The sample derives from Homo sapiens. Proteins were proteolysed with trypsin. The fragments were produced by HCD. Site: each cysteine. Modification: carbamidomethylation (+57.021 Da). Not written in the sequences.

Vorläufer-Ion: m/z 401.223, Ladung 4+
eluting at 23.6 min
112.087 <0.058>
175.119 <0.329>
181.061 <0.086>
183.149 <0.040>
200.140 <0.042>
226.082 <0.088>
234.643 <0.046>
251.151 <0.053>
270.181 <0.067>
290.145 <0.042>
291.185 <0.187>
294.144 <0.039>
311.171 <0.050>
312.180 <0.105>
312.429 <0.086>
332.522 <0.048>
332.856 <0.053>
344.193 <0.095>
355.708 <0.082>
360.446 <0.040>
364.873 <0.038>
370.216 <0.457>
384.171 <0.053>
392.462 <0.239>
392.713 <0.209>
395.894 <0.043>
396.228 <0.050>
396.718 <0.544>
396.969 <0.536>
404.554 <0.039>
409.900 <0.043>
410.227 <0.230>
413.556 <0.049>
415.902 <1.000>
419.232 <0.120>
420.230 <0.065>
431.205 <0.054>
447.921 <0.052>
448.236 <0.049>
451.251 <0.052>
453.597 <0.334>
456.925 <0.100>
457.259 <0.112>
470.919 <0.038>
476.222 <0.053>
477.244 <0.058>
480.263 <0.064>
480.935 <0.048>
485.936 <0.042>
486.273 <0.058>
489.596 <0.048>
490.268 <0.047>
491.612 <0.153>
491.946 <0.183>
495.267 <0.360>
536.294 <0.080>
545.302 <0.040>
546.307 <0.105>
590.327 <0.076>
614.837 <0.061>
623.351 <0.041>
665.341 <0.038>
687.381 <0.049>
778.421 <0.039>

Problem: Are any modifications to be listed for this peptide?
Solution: No, none to report.

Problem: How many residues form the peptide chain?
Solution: It has 12 residues.

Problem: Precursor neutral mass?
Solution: That works out to 1600.863 Da: (m/z − 1.00728) × 4.

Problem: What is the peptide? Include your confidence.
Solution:
1) ENIHLREELHRR [confident, 99%]

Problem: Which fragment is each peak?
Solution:
175.119 y1
234.643 y3 2+
291.185 y4 2+
355.708 y5 2+
420.230 y6 2+
332.522 y7 3+
370.216 y8 3+
623.351 y9 2+
415.902 y9 3+
312.180 y9 4+
453.597 y10 3+
491.612 y11 3+
451.251 y3-NH3
546.307 y8-NH3 2+
614.837 y9-NH3 2+
226.082 b2-H2O
476.222 b4-H2O
396.718 prec-H2O 4+
396.969 prec-NH3 4+
251.151 internal IH
536.294 internal HLRE
112.087 immonium R-NH3
312.429 y9 4+ 13C
332.856 y7 3+ 13C
491.946 y11 3+ 13C